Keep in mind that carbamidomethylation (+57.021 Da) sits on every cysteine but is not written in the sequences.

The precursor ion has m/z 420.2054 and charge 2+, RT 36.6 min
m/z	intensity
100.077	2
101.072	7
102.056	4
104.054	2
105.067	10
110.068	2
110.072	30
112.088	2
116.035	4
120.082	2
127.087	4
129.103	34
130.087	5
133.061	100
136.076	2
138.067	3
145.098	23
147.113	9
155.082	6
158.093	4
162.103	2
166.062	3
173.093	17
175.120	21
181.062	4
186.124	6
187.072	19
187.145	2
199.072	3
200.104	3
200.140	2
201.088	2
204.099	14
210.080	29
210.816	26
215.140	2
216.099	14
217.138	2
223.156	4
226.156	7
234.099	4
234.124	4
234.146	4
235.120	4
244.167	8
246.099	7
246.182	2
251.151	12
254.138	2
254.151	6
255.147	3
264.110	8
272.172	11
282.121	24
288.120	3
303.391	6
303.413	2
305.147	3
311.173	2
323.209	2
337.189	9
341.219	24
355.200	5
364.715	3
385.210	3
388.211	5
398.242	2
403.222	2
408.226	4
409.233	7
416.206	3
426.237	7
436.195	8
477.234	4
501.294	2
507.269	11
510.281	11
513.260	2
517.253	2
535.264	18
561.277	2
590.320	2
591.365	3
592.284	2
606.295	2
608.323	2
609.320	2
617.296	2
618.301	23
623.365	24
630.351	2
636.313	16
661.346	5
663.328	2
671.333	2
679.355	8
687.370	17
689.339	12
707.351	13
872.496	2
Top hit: GSHPGVTAN
Reliability: high
Modified residues: none; Molecular formula: C34H54N12O13; Monoisotopic mass: 838.3933 Da; Mass error: +3.5 ppm; Intensity explained: 40%; Bond coverage: 5 of 8; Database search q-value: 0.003; Protein: CG16985 protein (BcDNA:RE30174, Q9VZZ6); Position in protein: 79-87; Observed mass: 838.396 Da; Order not shown by the fragments: G1-H3, P4-G5
Annotated peaks:
110.07  imm(H)
116.04  y_1-NH3
133.06  y_1
187.07  y_2-NH3
204.10  y_2
254.15  internal PGV
264.11  b_3-H2O
282.12  b_3
288.12  y_3-NH3
305.15  y_3
355.20  internal PGVT
426.24  internal PGVTA
436.20  b_5
507.27  a_6
517.25  b_6-H2O
535.26  b_6
618.30  b_7-H2O
636.31  b_7
679.36  a_8
689.34  b_8-H2O
707.35  b_8

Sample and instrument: Biological source: Drosophila melanogaster. The digest was prepared with trypsin. Ions fragmented via HCD.